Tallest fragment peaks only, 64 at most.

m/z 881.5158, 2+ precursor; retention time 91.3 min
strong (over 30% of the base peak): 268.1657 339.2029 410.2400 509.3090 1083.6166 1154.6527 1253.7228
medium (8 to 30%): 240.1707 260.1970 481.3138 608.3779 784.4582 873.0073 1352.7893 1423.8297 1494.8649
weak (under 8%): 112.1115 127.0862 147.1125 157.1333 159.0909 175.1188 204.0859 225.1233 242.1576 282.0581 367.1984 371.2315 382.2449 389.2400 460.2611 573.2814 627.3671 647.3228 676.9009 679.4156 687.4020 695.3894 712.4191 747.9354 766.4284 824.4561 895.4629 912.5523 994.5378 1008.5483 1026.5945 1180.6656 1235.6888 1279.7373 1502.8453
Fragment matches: a1 112.1115; y1 147.1125; a2 240.1707; y2 260.1970; b2 268.1657; b3 339.2029; y3-H2O 371.2315; a4 382.2449; y3 389.2400; b4 410.2400; a5 481.3138; b5 509.3090; b6 608.3779; y12^2 627.3671; y13^2 676.9009; b7 679.4156; y6 687.4020; y14^2 712.4191; y15^2 747.9354; y7 784.4582; parent-NH3^2 873.0073; y8 912.5523; y9 1026.5945; y10 1083.6166; y11 1154.6527; y12 1253.7228; y13 1352.7893; y14 1423.8297; y15 1494.8649; b15 1502.8453
Sequence: (+26.02)-IQAAVVAGNKPNLAELK
Conf.: 90%
Bonds covered: 13 of 16
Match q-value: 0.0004
Residues the ladder does not order: I1-Q2, N12-A14

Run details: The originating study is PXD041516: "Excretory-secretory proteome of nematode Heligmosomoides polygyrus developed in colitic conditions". The sample is from Heligmosomoides polygyrus bakeri. Conditions of this sample: material: excretory-secretory products; time: L4 stage (6 days post infection). The enzyme used for digestion was trypsin. The instrument in this experiment was LTQ Orbitrap Elite.